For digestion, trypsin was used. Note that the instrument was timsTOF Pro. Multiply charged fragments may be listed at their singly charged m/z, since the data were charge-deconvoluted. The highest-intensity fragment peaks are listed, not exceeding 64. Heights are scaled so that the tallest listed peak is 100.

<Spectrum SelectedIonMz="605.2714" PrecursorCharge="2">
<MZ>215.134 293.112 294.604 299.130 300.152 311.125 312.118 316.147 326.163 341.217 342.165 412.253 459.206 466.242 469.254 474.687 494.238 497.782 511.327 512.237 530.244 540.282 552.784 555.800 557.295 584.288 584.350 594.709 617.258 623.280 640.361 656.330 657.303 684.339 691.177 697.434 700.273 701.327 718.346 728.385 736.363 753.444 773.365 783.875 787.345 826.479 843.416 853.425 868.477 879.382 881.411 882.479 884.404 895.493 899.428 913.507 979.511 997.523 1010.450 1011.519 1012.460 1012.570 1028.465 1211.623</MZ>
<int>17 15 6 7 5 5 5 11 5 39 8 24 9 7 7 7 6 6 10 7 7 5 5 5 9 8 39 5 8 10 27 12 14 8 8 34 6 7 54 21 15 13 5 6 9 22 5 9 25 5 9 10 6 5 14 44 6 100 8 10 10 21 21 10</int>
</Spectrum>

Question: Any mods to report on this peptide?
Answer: No reportable modification.

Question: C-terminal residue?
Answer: Y = tyrosine.

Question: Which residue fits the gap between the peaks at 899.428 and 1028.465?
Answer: The gap equals 129.037 and corresponds to glutamate (E), which has a residue mass of 129.043.

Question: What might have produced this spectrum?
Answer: ELGEHGLYEY - confident

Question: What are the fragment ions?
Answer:
b7-H2O 718.346
b9 1028.465
b7 736.363
y2-H2O 293.112
b8 899.428
b6 623.280
b8-H2O 881.411
b9-H2O 1010.450
y2 311.125
b3 300.152

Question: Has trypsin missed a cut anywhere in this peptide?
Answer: Count: 0.

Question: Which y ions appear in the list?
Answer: y2.

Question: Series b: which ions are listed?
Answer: b3, b6, b7, b8 and b9.

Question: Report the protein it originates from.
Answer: Aldehyde dehydrogenase 1A1 (Aldh1a1, P24549), residues 477 to 486; the same sequence is also encoded elsewhere (other genes: 1).